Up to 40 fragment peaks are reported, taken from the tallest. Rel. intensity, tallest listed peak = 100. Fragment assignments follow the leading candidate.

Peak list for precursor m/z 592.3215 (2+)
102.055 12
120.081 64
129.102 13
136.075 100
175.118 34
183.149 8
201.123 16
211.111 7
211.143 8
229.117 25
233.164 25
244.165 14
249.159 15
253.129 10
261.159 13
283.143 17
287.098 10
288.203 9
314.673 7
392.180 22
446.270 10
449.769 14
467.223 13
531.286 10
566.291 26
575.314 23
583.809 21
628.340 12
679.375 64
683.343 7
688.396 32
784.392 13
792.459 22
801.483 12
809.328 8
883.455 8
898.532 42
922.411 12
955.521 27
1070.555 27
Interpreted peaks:
  102.06 imm(E)
  136.08 imm(Y)
  175.12 y1
  201.12 a2
  229.12 b2
  392.18 b3
  467.22 y3
  566.29 y4
  583.81 prec-NH3(2+)
  679.38 y5
  792.46 y6
  955.52 y7
  1070.56 y8
Candidates, best first: {"IDYILVYER": "high"}
Molecular formula: C56H86N12O16 | Error: -0.0 ppm | Explained intensity: 49% | Cleavages seen: 7 of 8 | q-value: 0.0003 | Protein match: Anoctamin (LOC116301915, A0A6P8IJN5) | Observed mass: 1182.628 Da | Order not fixed by the main ion series: Y7-E8

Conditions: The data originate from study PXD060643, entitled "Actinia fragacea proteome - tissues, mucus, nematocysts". The sample originates from Actinia fragacea. The sample: material: nematocysts; extract: SDT buffer protein extract, trypsin digest. For digestion, trypsin was used. Spectra from Q Exactive HF.